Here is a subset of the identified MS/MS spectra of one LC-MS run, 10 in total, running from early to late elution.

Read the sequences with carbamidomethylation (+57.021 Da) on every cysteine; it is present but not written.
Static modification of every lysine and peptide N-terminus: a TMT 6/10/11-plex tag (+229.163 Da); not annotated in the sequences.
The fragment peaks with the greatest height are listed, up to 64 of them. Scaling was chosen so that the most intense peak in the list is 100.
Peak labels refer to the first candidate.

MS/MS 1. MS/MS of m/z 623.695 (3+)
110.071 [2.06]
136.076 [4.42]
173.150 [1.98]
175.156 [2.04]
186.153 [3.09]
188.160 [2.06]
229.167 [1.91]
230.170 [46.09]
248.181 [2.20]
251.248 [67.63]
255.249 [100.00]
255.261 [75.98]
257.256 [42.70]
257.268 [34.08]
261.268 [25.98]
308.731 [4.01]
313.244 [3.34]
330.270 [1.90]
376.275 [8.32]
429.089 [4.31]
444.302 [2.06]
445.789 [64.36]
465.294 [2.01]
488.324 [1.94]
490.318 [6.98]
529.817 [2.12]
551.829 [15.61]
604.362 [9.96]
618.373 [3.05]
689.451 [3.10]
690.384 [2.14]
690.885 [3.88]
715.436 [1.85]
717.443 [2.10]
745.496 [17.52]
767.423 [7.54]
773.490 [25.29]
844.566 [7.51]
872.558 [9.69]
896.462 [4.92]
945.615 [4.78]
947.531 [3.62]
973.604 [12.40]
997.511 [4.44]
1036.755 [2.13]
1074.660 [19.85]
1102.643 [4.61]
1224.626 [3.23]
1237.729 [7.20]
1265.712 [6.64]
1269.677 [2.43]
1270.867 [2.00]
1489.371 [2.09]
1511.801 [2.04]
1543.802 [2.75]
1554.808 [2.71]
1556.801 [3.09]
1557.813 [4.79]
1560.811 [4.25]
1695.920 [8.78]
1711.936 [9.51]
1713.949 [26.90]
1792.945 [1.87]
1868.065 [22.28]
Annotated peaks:
136.076  imm(Y)
230.170  intact tag
376.275  y1
490.318  y2
551.829  b6++
604.362  y3
690.384  b8++
745.496  a3
767.423  y4
773.490  b3
844.566  a4
872.558  b4
896.462  y5
945.615  a5
973.604  b5
997.511  y6
1074.660  a6
1102.643  b6
1265.712  b7
Peptide matches:
#1 GKEVTEYNNK 99%
Molecular formula: C74[13C]12H140N17[15N]3O25
Theoretical neutral mass: 1868.0612 Da

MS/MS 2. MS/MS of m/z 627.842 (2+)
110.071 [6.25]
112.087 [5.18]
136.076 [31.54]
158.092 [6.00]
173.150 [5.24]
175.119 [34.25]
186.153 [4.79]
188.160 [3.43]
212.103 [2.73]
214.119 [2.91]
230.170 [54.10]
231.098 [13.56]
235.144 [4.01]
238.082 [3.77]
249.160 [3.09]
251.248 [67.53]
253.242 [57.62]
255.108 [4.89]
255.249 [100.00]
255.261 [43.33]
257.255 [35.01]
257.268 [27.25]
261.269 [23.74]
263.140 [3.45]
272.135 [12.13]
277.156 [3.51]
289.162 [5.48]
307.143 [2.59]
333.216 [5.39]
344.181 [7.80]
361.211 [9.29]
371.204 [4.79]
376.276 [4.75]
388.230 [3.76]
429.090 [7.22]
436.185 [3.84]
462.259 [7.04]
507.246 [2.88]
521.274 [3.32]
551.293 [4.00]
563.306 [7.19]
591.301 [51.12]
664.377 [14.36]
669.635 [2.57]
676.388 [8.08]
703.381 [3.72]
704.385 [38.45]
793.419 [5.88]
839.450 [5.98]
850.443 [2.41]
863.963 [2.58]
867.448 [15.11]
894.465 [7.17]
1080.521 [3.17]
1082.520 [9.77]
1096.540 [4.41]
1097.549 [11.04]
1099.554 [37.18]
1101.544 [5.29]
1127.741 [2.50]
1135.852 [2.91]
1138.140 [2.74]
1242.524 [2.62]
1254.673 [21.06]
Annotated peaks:
112.087  imm(R-NH3)
136.076  imm(Y)
158.092  y1-NH3
175.119  y1
230.170  intact tag
272.135  y2-NH3
289.162  y2
333.216  a1
344.181  TEL internal
361.211  b1
371.204  y3-NH3
388.230  y3
462.259  b2
507.246  TELY internal
551.293  y4
563.306  a3
591.301  b3
664.377  y5
676.388  a4
704.385  b4
793.419  y6
839.450  a5
867.448  b5
894.465  y7
1254.673  prec
Peptide matches:
#1 MTELYVNR 99%
Molecular formula: C52[13C]4H92N13[15N]O16S
Theoretical neutral mass: 1253.6641 Da

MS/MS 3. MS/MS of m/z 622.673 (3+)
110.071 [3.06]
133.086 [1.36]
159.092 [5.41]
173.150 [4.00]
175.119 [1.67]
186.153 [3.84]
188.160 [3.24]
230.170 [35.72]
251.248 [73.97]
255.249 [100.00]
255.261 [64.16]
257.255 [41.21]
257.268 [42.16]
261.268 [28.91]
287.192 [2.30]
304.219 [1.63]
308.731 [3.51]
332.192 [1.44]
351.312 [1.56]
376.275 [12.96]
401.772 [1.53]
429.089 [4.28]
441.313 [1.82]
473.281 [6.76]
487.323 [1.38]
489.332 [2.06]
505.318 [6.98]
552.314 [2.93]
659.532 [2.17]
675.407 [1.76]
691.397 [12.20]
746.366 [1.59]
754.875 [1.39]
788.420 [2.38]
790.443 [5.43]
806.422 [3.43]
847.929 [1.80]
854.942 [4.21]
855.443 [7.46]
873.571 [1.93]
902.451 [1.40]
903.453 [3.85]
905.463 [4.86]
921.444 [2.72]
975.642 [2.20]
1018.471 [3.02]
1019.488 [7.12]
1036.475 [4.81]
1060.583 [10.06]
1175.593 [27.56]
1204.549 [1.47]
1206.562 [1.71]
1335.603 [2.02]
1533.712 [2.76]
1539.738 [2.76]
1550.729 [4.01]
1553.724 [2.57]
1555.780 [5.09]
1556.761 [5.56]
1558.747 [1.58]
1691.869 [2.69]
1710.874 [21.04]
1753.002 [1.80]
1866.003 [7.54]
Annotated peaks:
159.092  imm(W)
230.170  intact tag
287.192  b1
376.275  y1
473.281  b4++
505.318  y2
691.397  y3
788.420  y4-H2O
806.422  y4
921.444  y5
1018.471  y6-H2O
1036.475  y6
1060.583  b5
1204.549  y7-H2O
1866.003  prec
Peptide matches:
#1 GKWDDDWEK 99%
Molecular formula: C77[13C]12H131N16[15N]3O24
Theoretical neutral mass: 1864.9928 Da

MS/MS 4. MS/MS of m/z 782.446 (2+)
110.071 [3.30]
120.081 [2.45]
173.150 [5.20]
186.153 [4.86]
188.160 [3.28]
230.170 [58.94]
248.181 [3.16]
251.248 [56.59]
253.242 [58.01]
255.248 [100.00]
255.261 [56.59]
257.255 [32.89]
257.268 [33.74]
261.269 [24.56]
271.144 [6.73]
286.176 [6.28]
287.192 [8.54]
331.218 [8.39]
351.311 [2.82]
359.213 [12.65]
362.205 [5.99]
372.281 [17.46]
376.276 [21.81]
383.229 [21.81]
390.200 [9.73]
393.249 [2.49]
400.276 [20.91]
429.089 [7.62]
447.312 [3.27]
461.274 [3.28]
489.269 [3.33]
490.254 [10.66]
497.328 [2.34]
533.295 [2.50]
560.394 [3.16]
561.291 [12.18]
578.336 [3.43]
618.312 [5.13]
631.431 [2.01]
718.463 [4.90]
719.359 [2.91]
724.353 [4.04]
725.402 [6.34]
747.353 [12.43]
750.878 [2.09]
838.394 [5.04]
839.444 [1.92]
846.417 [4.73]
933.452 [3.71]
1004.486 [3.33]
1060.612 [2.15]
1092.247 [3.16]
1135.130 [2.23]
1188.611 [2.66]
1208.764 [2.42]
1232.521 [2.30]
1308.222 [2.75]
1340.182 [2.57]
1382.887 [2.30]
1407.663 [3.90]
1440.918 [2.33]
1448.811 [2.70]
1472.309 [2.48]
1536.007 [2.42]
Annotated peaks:
230.170  intact tag
362.205  a1
376.276  y1
390.200  b1
447.312  y2
461.274  a2
489.269  b2
560.394  y3
618.312  b3
631.431  y4
718.463  y5
719.359  a4
747.353  b4
846.417  b5
933.452  b6
1004.486  b7
1188.611  b9
Peptide matches:
#1 CVEEVSALAK 90%
Molecular formula: C62[13C]8H120N14[15N]2O21S
Theoretical neutral mass: 1562.8744 Da
Further peaks fit a co-eluting peptide: EMAYNFSDK [z=2] - b2 490.254, b3 561.291, y3 578.336, b4 724.353, y4 725.402, b5 838.394, y5 839.444

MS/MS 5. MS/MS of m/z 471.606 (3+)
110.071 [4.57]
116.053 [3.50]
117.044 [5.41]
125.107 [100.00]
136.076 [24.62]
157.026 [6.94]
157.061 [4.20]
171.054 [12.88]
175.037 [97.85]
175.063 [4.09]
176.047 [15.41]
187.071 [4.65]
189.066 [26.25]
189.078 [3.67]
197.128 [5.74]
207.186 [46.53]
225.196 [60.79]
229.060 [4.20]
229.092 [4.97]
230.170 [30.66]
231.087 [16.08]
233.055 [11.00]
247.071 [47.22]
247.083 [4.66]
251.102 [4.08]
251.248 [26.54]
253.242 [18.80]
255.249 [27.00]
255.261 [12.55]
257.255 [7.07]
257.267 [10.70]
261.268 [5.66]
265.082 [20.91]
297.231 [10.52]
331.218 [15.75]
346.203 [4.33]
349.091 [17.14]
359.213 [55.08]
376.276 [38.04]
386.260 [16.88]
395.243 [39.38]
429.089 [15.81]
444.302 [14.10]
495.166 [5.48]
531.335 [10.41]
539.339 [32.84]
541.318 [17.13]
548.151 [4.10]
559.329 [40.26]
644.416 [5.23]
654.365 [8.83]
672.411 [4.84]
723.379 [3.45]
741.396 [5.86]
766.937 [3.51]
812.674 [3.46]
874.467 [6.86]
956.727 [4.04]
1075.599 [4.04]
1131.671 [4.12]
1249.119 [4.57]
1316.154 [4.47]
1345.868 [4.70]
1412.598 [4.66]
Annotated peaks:
136.076  imm(Y)
230.170  intact tag
331.218  a1
359.213  b1
376.276  y1
444.302  a2
531.335  a3
539.339  y2
541.318  b3-H2O
559.329  b3
644.416  a4
654.365  y3
672.411  b4
723.379  y4-H2O
741.396  y4
874.467  b6
Peptide matches:
#1 EISLSDYK 99%
Molecular formula: C58[13C]8H107N11[15N]2O20
Theoretical neutral mass: 1411.7964 Da

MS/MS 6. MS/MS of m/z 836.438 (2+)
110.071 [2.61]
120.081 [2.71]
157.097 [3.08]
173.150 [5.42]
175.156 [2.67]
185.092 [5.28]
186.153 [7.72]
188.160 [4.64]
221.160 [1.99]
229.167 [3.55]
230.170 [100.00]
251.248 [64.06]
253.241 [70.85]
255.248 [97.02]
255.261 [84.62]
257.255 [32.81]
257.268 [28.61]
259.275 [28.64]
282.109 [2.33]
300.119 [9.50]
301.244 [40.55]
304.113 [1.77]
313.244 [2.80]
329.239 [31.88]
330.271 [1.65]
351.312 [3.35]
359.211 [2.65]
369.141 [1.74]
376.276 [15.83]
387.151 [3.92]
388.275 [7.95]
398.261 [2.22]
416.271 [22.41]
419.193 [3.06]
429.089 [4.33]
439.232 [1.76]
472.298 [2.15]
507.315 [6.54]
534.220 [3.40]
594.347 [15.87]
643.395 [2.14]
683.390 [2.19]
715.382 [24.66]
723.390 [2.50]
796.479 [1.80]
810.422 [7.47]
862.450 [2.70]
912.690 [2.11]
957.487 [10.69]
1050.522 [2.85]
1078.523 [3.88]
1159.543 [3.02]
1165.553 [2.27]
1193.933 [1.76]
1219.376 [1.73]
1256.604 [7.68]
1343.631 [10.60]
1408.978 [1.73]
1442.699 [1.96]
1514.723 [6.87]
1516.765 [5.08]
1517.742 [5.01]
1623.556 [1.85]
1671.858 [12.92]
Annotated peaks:
120.081  imm(F)
230.170  intact tag
282.109  PSD-H2O internal
300.119  PSD internal
301.244  a1
304.113  SES internal
329.239  b1
376.276  y1
387.151  SPSD internal
388.275  a2
398.261  b2-H2O
416.271  b2
507.315  y2
534.220  PSDFS internal
594.347  y3
715.382  b5
723.390  y4
810.422  y5
862.450  b6
957.487  y6
1050.522  a8
1078.523  b8
1159.543  y8
1165.553  b9
1256.604  y9
1343.631  y10
1671.858  prec
Peptide matches:
#1 VSPSDFSESMK 99%
Molecular formula: C67[13C]8H120N14[15N]2O24S
Theoretical neutral mass: 1670.8591 Da

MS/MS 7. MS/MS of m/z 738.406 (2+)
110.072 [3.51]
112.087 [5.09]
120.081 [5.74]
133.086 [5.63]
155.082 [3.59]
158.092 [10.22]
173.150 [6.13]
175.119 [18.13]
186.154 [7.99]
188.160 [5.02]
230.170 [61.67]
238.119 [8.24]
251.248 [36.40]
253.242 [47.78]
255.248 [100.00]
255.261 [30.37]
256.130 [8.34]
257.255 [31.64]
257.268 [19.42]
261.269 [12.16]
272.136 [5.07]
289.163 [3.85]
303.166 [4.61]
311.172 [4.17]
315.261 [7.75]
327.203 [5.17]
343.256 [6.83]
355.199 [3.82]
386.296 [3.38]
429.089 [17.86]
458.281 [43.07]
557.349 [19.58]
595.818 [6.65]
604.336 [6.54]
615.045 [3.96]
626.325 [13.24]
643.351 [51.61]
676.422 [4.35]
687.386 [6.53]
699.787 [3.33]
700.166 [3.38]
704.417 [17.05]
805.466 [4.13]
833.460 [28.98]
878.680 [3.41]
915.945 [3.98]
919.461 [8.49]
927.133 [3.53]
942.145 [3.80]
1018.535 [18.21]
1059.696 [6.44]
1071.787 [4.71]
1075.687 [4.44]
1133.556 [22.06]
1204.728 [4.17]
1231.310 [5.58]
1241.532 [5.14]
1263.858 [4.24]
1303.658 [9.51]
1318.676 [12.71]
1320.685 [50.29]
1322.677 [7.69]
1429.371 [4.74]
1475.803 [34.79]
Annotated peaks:
112.087  imm(R-NH3)
120.081  imm(F)
158.092  y1-NH3
175.119  y1
230.170  intact tag
238.119  PGT-H2O internal
256.130  PGT internal
272.136  y3-NH3
289.163  y3
315.261  a1
343.256  b1
355.199  PGTV internal
458.281  b2
557.349  b3
626.325  y7-NH3
643.351  y7
676.422  a4
704.417  b4
805.466  a5
833.460  b5
919.461  y9
1018.535  y10
1133.556  y11
1475.803  prec
Peptide matches:
#1 IDVFEPGTVGGR 99%
Molecular formula: C63[13C]4H107N16[15N]O20
Theoretical neutral mass: 1474.7983 Da

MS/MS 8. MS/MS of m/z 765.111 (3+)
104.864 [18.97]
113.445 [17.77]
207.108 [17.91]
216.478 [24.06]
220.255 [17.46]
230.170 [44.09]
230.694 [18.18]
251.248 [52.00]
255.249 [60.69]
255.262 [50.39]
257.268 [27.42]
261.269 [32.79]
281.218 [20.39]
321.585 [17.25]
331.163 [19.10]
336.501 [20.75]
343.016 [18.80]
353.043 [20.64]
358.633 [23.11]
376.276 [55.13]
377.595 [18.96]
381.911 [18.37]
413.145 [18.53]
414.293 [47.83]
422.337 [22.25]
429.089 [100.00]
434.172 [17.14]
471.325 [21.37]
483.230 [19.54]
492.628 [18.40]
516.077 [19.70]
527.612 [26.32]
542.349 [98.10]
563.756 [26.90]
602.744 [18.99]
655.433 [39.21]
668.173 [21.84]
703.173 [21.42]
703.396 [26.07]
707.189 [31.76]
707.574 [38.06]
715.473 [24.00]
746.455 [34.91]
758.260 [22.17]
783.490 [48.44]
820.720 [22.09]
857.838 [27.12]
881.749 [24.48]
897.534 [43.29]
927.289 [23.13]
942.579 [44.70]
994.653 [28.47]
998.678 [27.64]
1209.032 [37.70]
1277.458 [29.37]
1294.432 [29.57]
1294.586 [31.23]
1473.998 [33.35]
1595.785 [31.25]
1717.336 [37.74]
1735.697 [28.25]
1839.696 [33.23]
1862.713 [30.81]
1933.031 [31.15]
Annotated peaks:
230.170  intact tag
376.276  y1
414.293  b2
542.349  b3
655.433  b4
746.455  y4
783.490  b5
897.534  b6
942.579  y6
Peptide matches:
#1 ALQIQNIPEDPVEQLK 99%
Molecular formula: C97[13C]8H175N23[15N]2O31
Theoretical neutral mass: 2292.3095 Da

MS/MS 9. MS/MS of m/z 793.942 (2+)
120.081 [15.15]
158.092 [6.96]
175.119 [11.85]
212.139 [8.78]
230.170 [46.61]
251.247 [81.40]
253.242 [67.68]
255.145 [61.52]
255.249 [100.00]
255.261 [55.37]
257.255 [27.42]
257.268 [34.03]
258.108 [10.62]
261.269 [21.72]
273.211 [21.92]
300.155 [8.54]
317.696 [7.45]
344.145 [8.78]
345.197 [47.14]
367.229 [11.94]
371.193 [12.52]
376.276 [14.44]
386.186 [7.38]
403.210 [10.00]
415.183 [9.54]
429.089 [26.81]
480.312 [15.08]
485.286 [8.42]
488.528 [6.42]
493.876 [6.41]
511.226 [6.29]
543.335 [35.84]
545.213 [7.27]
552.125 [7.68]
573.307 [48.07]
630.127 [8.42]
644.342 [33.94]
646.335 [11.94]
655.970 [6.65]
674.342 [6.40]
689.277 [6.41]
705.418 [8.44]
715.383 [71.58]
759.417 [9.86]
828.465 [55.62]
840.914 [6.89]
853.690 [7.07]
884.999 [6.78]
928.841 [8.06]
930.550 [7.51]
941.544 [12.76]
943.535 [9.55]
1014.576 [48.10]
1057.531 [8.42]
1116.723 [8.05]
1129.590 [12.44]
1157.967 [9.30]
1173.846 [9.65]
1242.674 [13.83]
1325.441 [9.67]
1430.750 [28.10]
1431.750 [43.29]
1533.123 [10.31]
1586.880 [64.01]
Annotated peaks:
158.092  y1-NH3
175.119  y1
230.170  intact tag
255.145  y2-NH3
258.108  DAA internal
300.155  IDA internal
345.197  b1
371.193  IDAA internal
386.186  y3-NH3
403.210  y3
573.307  b3
644.342  b4
646.335  y6
715.383  b5
759.417  y7
828.465  b6
941.544  b7
943.535  y9
1014.576  y10
1129.590  y11
1242.674  y12
1586.880  prec
Peptide matches:
#1 DIDAAILVGSMPR 99%
Molecular formula: C66[13C]4H120N17[15N]O21S
Theoretical neutral mass: 1585.8701 Da

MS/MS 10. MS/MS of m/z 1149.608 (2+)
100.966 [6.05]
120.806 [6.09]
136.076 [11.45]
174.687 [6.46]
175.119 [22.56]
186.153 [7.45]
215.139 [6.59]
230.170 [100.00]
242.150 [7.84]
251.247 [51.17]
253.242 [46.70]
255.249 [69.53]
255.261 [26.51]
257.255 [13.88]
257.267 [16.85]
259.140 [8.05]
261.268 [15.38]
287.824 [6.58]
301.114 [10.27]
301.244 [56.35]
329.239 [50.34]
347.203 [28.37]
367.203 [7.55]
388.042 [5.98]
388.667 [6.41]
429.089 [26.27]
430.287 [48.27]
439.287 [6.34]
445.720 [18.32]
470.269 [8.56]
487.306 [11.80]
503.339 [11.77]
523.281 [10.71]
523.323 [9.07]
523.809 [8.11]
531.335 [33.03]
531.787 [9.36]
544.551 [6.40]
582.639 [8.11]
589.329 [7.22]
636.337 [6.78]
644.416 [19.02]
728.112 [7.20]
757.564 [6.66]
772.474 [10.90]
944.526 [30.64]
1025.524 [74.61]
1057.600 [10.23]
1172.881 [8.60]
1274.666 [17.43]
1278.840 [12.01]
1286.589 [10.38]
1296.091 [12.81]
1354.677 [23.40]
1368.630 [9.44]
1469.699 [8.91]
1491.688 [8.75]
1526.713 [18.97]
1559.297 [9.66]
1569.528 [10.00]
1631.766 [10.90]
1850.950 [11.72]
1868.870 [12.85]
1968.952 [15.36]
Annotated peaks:
136.076  imm(Y)
175.119  y1
215.139  TL internal
230.170  intact tag
242.150  LQ internal
259.140  y2-NH3
301.114  QGD internal
301.244  a1
329.239  b1
347.203  y3
430.287  b2
503.339  a3
531.335  b3
589.329  y5
644.416  b4
772.474  b5
944.526  b7
1025.524  y9
1057.600  b8
1354.677  y12
1469.699  y13
1526.713  y14
Peptide matches:
#1 VTTLQGDITDYSSVLEATR 99%
Molecular formula: C96[13C]4H165N24[15N]O36
Theoretical neutral mass: 2297.1954 Da

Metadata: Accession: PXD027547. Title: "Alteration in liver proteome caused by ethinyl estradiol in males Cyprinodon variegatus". The sample originates from Cyprinodon variegatus. Recorded for this sample: run type: fraction series; material: liver; sex: male; TMT mix: 5 ethinyl estradiol 100 ng/L pools and 5 solvent control (DMSO) pools; time: 7 days exposure. Digestion protease: trypsin. Data acquired on LTQ Orbitrap Elite.